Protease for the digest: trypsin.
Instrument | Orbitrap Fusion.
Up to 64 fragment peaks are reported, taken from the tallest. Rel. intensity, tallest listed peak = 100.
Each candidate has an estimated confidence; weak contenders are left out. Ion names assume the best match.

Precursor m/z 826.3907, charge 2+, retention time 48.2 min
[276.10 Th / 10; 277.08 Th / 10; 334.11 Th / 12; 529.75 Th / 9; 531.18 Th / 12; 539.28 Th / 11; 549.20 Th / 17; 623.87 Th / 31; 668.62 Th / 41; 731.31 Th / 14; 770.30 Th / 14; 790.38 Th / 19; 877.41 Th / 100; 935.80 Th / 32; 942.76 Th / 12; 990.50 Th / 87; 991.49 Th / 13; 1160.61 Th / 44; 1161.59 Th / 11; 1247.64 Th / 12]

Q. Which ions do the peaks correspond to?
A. 539.28 = y5; 790.38 = y8 +GGH; 877.41 = y9 +S; 990.50 = y10 +I; 1160.61 = y12 +GI; 1247.64 = y13 +S; 276.10 = b3 +AGM[Oxidation]; 549.20 = b6 +ESG; 531.18 = b6-18; 277.08 = int. M[Oxidation]E; 334.11 = int. GM[Oxidation]E

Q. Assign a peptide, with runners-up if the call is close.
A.
#1 AGM[Oxidation]ESGIISGGHSYAAK (confidence 99%)

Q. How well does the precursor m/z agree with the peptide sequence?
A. Theoretical m/z 826.3909; mass error -0.2 ppm.

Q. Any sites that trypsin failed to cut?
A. Count: 0.